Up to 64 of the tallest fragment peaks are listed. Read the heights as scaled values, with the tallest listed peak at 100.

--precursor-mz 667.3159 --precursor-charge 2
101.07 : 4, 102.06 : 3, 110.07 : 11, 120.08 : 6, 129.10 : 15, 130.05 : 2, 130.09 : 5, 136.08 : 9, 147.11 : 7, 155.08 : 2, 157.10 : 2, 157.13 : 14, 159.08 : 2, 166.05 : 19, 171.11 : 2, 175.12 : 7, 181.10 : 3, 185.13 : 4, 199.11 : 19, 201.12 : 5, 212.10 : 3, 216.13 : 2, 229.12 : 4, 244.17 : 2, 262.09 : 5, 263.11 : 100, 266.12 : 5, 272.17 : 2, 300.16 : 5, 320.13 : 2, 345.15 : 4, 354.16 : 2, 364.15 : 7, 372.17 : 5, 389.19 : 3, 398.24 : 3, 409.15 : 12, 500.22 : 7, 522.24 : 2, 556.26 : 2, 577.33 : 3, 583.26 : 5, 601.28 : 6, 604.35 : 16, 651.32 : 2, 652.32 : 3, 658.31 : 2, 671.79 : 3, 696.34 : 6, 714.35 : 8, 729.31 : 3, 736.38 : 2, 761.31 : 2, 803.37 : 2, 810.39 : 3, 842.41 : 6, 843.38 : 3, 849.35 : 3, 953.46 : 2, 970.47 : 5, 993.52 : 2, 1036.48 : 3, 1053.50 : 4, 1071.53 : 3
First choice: FSHQTLQQTPM[Oxidation]
Estimated probability: 99%
Modifications: oxidation on M11 | Elemental formula: C57H88N16O19S | Monoisotopic mass: 1332.6132 Da | Precursor mass error: +3.0 ppm | Matched intensity: 58% | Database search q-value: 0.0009 | From protein: Mediator of RNA polymerase II transcription subunit 12 (MED12, Q93074) | Location: 2016-2026 | Neutral mass: 1332.617 Da | Residues the ladder does not order: F1-H3
Fragment annotation:
Q immonium 101.07
y1-CH4SO 102.06
H immonium 110.07
F immonium 120.08
y1 166.05
y2-CH4SO 199.11
y2 263.11
HQ internal 266.12
y3-CH4SO 300.16
b3-H2O 354.16
y3 364.15
b3 372.17
b4 500.22
b5-H2O 583.26
b5 601.28
precursor-H2O(2+) 658.31
b6-H2O 696.34
b6 714.35
b7 842.41
b8-NH3 953.46
b8 970.47
b9-H2O 1053.50
b9 1071.53

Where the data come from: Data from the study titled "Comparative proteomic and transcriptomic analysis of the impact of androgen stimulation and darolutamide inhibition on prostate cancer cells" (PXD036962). The sample comes from Homo sapiens. Proteins were proteolysed with trypsin. MS2 spectra: HCD, acquired on Q Exactive Plus.